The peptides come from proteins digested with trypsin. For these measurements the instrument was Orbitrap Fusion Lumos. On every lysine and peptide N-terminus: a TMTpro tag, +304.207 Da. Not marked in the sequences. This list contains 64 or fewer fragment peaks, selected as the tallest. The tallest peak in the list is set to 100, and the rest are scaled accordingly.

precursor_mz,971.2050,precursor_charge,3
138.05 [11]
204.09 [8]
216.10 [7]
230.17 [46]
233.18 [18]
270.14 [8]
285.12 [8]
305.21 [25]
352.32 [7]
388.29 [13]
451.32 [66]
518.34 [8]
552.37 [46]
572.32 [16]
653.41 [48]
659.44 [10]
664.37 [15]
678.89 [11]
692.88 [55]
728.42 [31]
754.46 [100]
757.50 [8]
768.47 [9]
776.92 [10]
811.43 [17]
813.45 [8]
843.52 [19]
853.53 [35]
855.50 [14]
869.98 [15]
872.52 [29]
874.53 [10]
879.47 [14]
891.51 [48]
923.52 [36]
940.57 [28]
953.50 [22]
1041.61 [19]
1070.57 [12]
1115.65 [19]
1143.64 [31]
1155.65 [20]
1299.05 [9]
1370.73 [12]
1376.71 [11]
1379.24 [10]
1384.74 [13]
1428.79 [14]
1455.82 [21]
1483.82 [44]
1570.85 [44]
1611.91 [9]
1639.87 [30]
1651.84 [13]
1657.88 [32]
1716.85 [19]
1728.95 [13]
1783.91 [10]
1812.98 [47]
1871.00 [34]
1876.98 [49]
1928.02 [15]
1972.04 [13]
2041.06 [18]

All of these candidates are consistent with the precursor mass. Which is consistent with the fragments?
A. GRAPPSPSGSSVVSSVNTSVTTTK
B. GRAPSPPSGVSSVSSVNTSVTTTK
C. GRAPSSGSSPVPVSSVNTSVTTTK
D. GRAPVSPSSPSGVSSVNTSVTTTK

D, sequence GRAPVSPSSPSGVSSVNTSVTTTK.

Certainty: 0.99
Explained peaks:
y1 +K 451.32
y2 +T 552.37
y3 +T 653.41
y4 +T 754.46
y5 +V 853.53
y6 +S 940.57
y7 +T 1041.61
y8 +N 1155.65
y11 +SSV 1428.79
b2 +GR 518.34
b6 872.52
b9 +PSS 1143.64
b9^2 572.32
b11^2 +PS 664.37
b12 +G 1384.74
b12^2 692.88
b13 +V 1483.82
b14 +S 1570.85
b15 +S 1657.88
b17 +VN 1871.00
b18 +T 1972.04
b5-NH3 768.47
b6-NH3 855.50
b14-H2O^2 776.92
b15-H2O 1639.87
b16-H2O^2 869.98
b19-H2O 2041.06
b20-H2O^2 1070.57
a9 1115.65
a13 1455.82
internal NT 216.10
intact tag 305.21